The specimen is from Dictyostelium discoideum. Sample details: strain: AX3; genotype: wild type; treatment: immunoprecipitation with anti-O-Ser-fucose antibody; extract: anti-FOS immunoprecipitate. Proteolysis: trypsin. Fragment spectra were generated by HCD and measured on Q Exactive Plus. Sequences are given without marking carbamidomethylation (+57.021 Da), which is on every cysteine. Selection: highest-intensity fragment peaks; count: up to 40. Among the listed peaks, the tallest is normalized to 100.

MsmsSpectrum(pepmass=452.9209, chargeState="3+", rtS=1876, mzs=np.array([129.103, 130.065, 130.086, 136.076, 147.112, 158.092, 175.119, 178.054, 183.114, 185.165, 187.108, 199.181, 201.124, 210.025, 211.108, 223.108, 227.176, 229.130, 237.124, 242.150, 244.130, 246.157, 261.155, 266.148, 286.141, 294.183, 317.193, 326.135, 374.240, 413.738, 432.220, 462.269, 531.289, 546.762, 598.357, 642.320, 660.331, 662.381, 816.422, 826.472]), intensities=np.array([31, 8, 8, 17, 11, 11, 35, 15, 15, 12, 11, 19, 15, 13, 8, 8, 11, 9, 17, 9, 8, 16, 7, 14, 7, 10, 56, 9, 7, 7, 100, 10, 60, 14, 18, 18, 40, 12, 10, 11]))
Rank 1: ILQSVGVEVDAAR
Probability correct: 0.99
Other contenders: none
Chemical formula: C58H101N17O20; Intensity explained: 64%; Backbone bonds with an ion: 9 of 12; Species: Dictyostelium discoideum
Fragment assignments:
y1-NH3 158.092
y1 175.119
int(SV) 187.108
a2 199.181
b2 227.176
y2-NH3 229.130
int(LQ) 242.150
int(SVG) 244.130
y2 246.157
y5(2+) 266.148
int(GVE) 286.141
y3 317.193
y4 432.220
y5 531.289
b6 598.357
y6-H2O 642.320
y6 660.331
y8 816.422
b8 826.472